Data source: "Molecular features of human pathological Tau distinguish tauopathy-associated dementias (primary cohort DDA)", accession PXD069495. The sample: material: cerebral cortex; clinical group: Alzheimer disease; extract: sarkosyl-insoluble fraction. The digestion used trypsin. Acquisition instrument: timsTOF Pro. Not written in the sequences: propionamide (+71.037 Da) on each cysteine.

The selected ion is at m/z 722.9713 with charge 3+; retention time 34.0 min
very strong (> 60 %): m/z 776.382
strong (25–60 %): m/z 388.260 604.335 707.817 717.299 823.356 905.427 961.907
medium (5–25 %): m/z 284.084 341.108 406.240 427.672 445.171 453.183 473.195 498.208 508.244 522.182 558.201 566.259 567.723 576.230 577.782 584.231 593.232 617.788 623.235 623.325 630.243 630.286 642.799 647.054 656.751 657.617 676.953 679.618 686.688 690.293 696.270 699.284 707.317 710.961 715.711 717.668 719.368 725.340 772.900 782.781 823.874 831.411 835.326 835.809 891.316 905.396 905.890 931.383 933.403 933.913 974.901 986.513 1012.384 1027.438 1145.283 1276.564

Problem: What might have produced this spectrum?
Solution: DQ(+0.98)GGYTMHQDQEGDTDAGLK (prob. 95%)

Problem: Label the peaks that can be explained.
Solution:
y8 776.38
y6 604.34
y15^2 823.36
y9 905.43
y4 388.26
y18^2 961.91
p-NH3^3 717.30
y7 719.37
y17^2 13C 933.91
y13^2 707.32
b4-H2O 341.11
y12 1276.56
b5 522.18
y17^2 933.40
b12^2 696.27
b8 891.32
int(GYTM) 453.18
y10-H2O^2 508.24
b3-H2O 284.08
b6 623.24

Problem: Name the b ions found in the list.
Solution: b5, b6, b8 and b12.

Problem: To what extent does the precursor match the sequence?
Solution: Theory gives m/z 722.9675; the error is then +5.2 ppm.

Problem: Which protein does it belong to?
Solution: Microtubule-associated protein tau (MAPT, P10636), residues 25 to 44.